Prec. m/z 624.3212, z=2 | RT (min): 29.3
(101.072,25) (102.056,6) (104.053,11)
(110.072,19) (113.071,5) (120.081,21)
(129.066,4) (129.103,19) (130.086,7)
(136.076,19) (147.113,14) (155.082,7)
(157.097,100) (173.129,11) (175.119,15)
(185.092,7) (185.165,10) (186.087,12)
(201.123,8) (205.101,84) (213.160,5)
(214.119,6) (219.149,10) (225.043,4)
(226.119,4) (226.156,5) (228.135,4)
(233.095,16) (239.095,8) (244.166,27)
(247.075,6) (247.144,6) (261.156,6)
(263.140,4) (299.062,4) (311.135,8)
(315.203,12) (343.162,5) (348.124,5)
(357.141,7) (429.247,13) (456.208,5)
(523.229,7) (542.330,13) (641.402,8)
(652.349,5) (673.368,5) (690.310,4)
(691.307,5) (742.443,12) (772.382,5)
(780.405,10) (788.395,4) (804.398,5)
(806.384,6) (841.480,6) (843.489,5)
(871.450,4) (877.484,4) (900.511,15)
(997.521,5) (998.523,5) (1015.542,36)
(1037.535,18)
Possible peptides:
1) TMDGTTVLNAPK (0.99)
Mods: none | Calculated monoisotopic mass: 1246.6227 Da | Error: +4.1 ppm | Share of listed intensity explained: 41% | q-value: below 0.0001
Peak annotations:
(101.072,25)[?] (102.056,6)[?] (104.053,11)[immonium M]
(110.072,19)[?] (113.071,5)[?] (120.081,21)[?]
(129.066,4)[?] (129.103,19)[y(1)-H2O] (130.086,7)[y(1)-NH3]
(136.076,19)[?] (147.113,14)[y(1)] (155.082,7)[?]
(157.097,100)[?] (173.129,11)[?] (175.119,15)[?]
(185.092,7)[?] (185.165,10)[?] (186.087,12)[?]
(201.123,8)[?] (205.101,84)[a(2)] (213.160,5)[?]
(214.119,6)[?] (219.149,10)[?] (225.043,4)[?]
(226.119,4)[?] (226.156,5)[y(2)-H2O] (228.135,4)[?]
(233.095,16)[b(2)] (239.095,8)[?] (244.166,27)[y(2)]
(247.075,6)[?] (247.144,6)[?] (261.156,6)[?]
(263.140,4)[?] (299.062,4)[?] (311.135,8)[?]
(315.203,12)[y(3)] (343.162,5)[?] (348.124,5)[b(3)]
(357.141,7)[?] (429.247,13)[y(4)] (456.208,5)[?]
(523.229,7)[?] (542.330,13)[y(5)] (641.402,8)[y(6)]
(652.349,5)[?] (673.368,5)[?] (690.310,4)[?]
(691.307,5)[?] (742.443,12)[y(7)] (772.382,5)[?]
(780.405,10)[?] (788.395,4)[?] (804.398,5)[?]
(806.384,6)[?] (841.480,6)[?] (843.489,5)[y(8)]
(871.450,4)[?] (877.484,4)[?] (900.511,15)[y(9)]
(997.521,5)[y(10)-H2O] (998.523,5)[y(10)-NH3] (1015.542,36)[y(10)]
(1037.535,18)[?]

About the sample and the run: Proteins were proteolysed with trypsin. Precursor fragmentation: HCD.